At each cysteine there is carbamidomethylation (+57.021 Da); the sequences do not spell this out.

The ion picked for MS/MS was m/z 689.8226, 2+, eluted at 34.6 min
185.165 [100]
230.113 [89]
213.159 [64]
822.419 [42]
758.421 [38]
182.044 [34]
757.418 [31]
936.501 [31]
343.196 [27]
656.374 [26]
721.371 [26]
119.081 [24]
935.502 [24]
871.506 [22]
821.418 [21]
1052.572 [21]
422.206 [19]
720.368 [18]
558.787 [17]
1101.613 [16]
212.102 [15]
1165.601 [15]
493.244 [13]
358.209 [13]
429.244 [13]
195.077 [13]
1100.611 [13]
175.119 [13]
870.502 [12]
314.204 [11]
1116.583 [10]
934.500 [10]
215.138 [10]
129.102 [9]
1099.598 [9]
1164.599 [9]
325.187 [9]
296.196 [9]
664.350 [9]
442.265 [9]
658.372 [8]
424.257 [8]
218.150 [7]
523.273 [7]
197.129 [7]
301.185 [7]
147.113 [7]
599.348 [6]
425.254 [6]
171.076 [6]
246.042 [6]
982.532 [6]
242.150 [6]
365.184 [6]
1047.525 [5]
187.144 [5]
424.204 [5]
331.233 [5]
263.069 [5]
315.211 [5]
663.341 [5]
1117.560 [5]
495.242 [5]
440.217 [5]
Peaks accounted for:
175.12,y1
1116.58,y9
558.79,y9++
263.07,b2
758.42,y6-H2O
1052.57,y9-CH4SO
Proposed peptide: DM[+15.9949]PNEM[+15.9949]VELLR, uncertain, 60%
Neutral mass: 1377.631 Da

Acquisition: Digestion protease: trypsin. Fragmentation: HCD; instrument: Q Exactive.